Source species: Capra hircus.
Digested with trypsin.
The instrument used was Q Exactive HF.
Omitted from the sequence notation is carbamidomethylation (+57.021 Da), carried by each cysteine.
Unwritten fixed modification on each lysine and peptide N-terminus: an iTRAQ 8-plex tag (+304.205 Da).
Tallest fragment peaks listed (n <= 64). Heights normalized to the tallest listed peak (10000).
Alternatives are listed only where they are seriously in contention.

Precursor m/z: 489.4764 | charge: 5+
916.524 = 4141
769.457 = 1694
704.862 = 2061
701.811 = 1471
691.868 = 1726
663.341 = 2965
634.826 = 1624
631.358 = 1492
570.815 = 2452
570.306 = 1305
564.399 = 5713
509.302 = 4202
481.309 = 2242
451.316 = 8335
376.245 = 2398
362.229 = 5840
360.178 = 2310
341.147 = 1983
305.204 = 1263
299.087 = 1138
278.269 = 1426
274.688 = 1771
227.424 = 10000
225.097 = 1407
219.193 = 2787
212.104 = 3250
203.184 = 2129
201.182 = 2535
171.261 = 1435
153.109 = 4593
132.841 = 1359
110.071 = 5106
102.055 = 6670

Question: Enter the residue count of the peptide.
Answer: Peptide length = 16 residues.

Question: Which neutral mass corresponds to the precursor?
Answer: Result 2442.346 Da; calc: (m/z − 1.00728) × 5.

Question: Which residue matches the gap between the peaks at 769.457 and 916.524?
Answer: For a gap of 147.067, the match is phenylalanine (F), with residue mass 147.068.

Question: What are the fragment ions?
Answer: 451.316 is y1 +K; 564.399 is y2 +I; 362.229 is b1 +G; 509.302 is b2 +F; 769.457 is b4 +LF; 916.524 is b5 +F; 570.815 is b7++ +HS; 663.341 is b9++ +QG; 704.862 is b10-H2O++; 481.309 is a2; 212.104 is internal PN; 225.097 is internal HS; 341.147 is internal PNE; 102.055 is imm. E; 110.071 is imm. H

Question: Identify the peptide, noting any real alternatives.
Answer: GFLFFHSQGTPNEIIK
Est. probability: 99%

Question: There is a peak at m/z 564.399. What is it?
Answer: For m/z 564.399, the assignment is y2: the last 2 residues (IK), charge 1+.

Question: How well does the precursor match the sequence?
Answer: That is an error of -2.6 ppm, since the calculated m/z is 489.4777.

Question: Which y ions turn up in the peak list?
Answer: y1 and y2.